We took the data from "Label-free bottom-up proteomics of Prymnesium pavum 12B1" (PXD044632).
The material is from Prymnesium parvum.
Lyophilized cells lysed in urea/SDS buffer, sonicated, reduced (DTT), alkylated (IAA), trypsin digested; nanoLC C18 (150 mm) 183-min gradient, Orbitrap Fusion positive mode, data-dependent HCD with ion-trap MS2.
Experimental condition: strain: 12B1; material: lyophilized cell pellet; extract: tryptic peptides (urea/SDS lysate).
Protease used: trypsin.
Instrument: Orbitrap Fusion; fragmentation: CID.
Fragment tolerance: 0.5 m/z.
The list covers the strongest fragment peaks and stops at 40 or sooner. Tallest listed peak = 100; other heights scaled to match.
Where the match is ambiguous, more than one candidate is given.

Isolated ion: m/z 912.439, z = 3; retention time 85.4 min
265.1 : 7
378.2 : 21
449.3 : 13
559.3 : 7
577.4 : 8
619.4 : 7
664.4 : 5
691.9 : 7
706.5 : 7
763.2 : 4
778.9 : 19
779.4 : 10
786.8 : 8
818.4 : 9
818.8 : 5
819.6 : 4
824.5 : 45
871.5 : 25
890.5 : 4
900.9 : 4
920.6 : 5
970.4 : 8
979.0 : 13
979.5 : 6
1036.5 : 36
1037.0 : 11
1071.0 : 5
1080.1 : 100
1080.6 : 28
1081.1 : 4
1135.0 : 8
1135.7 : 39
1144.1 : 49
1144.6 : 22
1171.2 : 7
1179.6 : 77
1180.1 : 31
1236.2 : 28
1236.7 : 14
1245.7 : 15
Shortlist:
  TYLAQSDQSGQSSHPDLTLSPEFVK	99%
Mods: none; Bond coverage: 12 of 24; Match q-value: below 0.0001; Species: Prymnesium parvum; Observed mass: 2734.295 Da
Annotation: 1080.1 (y20^2+), 1179.6 (b11 or y22^2+), 1144.1 (y21^2+), 824.5 (y23^3+), 1036.5 (y19^2+), 1236.2 (y23^2+), 871.5 (y16^2+), 378.2 (b3), 778.9 (y14^2+), 1245.7 (y11 or b23^2+), 979.0 (y18^2+), 449.3 (b4), 779.4 (b7), 1135.0 (y21-18^2+), 786.8 (y22^3+), 577.4 (b5), 619.4 (y5), 559.3 (b5-18), 691.9 (y12^2+), 706.5 (y6), 265.1 (b2), 664.4 (b6), 920.6 (y8), 1071.0 (y20-18^2+), 763.2 (y21^3+), 890.5 (b8-17)